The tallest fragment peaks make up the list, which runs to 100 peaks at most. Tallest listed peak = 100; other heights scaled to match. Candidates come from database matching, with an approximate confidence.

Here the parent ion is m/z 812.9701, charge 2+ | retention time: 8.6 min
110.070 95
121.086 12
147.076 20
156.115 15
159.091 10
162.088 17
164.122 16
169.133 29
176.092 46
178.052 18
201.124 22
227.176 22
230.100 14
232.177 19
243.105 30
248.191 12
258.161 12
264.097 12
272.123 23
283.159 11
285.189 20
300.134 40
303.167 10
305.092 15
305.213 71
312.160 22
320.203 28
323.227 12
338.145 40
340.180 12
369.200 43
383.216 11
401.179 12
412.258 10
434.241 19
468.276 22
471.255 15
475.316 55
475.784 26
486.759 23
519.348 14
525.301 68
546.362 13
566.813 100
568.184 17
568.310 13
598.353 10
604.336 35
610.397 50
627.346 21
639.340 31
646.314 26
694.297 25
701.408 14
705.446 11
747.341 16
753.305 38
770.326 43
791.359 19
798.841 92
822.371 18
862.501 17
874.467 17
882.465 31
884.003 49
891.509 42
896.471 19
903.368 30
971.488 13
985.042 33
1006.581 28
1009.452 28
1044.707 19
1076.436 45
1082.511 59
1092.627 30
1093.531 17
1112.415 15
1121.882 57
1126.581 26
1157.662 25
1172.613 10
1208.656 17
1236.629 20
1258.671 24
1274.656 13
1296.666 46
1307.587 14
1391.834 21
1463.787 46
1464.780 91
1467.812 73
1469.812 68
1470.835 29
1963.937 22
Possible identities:
1) [TMTpro]-YGLIQAAAVATSR (prob. 90%)
Mods: a TMTpro tag on the N-terminus; Theoretical neutral mass: 1623.9269 Da; Precursor mass error: -0.8 ppm; Bond coverage: 6 of 12; From protein: Plexin-B1 (PLXNB1, O43157); Precursor neutral mass: 1623.926 Da
Ions assigned: y4 (434.241); y6 (604.336); y9 (874.467); y12 (1157.662); b1 (468.276); b2 (525.301); b8 (1092.627); b5-NH3 (862.501); a3 (610.397); intact tag (305.213)

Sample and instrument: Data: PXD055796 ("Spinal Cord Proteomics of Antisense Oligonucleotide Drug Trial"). Origin (species): Homo sapiens. Sample conditions: run type: fraction series; material: spinal cord tissue; extract: high-pH reversed-phase peptide fraction; fraction: 23. Digestion: trypsin. Instrument and fragmentation method: Orbitrap Astral, HCD.